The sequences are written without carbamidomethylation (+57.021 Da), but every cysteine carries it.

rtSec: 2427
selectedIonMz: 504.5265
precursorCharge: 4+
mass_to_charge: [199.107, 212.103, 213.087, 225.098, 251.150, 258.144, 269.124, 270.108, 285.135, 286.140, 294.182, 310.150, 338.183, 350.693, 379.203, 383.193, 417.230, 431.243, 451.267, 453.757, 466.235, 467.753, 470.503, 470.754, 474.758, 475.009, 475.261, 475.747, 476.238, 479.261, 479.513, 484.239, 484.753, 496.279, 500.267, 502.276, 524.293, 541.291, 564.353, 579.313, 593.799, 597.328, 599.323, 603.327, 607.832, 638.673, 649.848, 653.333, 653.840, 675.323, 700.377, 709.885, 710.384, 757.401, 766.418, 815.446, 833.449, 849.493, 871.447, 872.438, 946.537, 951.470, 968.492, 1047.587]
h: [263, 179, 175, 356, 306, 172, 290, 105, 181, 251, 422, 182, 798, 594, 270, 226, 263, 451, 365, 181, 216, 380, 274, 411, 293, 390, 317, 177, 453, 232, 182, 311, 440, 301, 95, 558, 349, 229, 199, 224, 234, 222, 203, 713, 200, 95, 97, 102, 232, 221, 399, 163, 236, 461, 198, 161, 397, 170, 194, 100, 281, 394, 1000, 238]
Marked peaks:
ion	m/z
y9	968.492
int. LSH	338.183
y5	603.327
y6++	350.693
y4	502.276
y7	757.401
y9-NH3++	476.238
y3	431.243
y9++	484.753
y2	294.182
y6	700.377
y9-NH3	951.470
b9++	467.753
int. ILSH	451.267
int. SH	225.098
b10++	524.293
b5	484.239
int. HL	251.150
int. PN(deam)GLI	496.279
int. PNG	269.124
y7++	379.203
b2	199.107
a3	286.140
b10	1047.587
y13++ 13C	710.384
y18++++	479.261
y10++	541.291
int. PN(deam)GL	383.193
b6-H2O	579.313
b6	597.328
b5-H2O	466.235
y14++	766.418
y8	871.447
int. TAH	310.150
y18++++ 13C	479.513
int. HF	285.135
int. PN	212.103
y9-H2O++	475.747
int. PN(deam)	213.087
y13++	709.885
int. PN(deam)G	270.108
y12++	653.333
b13-NH3++	649.848
precursor-NH3++++	500.267
y18+++	638.673
Peptide: TPN(deam)GLILSHLPNGPTAHFK
Confidence: 99%
Modified residues: deamidation on N3
Molecular formula: C92H143N25O26
Calculated monoisotopic mass: 2014.0636 Da
Precursor mass error: +6.6 ppm
From protein: Ribosome production factor 1 (RPF1, Q9H9Y2)
Location: 204-222
Taxon: Homo sapiens
Precursor neutral mass: 2014.077 Da
Order not shown by the fragments: N3-L5, S8-H9, F18-K19

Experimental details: The sample was taken from Homo sapiens. Recorded for this sample: run type: fraction series; material: cell lysate tryptic digest; method: 2D SCX-RP UHPLC-MS/MS, short gradients; fraction: SCX 500 mM salt step. The enzyme used for digestion was trypsin. The experiment used HCD for fragmentation.